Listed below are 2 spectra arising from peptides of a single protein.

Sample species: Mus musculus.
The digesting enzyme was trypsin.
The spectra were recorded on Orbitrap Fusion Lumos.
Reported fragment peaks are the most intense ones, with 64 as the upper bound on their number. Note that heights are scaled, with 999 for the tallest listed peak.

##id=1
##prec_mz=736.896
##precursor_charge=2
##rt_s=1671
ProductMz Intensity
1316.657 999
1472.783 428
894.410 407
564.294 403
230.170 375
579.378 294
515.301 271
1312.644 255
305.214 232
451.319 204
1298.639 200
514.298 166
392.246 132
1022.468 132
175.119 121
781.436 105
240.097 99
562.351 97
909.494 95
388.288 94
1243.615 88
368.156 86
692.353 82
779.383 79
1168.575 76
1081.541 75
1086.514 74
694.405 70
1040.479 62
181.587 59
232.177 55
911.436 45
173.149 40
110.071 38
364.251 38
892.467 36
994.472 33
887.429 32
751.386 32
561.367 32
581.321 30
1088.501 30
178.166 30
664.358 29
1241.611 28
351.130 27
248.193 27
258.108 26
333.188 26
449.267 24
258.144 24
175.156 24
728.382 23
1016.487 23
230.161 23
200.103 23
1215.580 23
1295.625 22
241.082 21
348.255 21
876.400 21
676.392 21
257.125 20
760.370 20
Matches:
1) (tmtpro)-SGDQSDQK(tmtpro) - near certain
Assigned peaks: {"precursor": 1472.783, "b6": 894.410, "b3": 564.294, "y2": 579.378, "intact tag": 305.214, "y1": 451.319, "b1": 392.246, "b7": 1022.468, "y4": 781.436, "y2-NH3": 562.351, "y5": 909.494, "b4": 692.353, "b5": 779.383, "y7": 1081.541, "y3": 694.405, "a1": 364.251, "y5-NH3": 892.467, "a7": 994.472, "a5": 751.386, "y2-H2O": 561.367, "a4": 664.358, "b2": 449.267, "precursor-NH3++": 728.382, "b6-H2O": 876.400, "y3-H2O": 676.392}

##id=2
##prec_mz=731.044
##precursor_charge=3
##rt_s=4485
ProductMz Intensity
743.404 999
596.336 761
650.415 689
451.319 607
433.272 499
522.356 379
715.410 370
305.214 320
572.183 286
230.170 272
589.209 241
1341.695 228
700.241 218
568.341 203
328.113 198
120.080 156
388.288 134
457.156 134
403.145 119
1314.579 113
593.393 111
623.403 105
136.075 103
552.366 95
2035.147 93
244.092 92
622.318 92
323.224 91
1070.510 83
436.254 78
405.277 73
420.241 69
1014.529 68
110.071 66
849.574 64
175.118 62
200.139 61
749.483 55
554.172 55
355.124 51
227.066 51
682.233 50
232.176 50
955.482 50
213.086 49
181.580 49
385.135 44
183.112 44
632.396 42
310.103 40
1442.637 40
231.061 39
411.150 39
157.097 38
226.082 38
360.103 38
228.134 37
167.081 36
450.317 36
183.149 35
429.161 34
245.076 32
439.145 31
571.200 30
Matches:
1) (tmtpro)-QYFPN(deam)DEDQVGAAK(tmtpro) - near certain
Assigned peaks: {"b3": 743.404, "b2": 596.336, "y4": 650.415, "y1": 451.319, "b1": 433.272, "y2": 522.356, "a3": 715.410, "intact tag": 305.214, "internal PN(deam)DED": 572.183, "internal PN(deam)DEDQ": 700.241, "a2": 568.341, "internal PN(deam)D": 328.113, "immonium F": 120.080, "internal PN(deam)DE": 457.156, "b8": 1314.579, "y3": 593.393, "immonium Y": 136.075, "internal DQ": 244.092, "b6": 1070.510, "a1": 405.277, "internal QV-CO": 200.139, "y5": 749.483, "internal DE-H2O": 227.066, "b5": 955.482, "internal PN(deam)": 213.086, "b9": 1442.637, "internal N(deam)D": 231.061, "internal VG": 157.097, "internal N(deam)DE": 360.103, "internal QV": 228.134, "internal DE": 245.076}

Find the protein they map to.
Prolyl 4-hydroxylase subunit alpha-1 (P4ha1, Q60715).

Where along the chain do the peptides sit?
QYFPNDEDQVGAAK (119-132), SGDQSDQK (263-270).

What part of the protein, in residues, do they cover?
22 of the 534 residues, or 4%.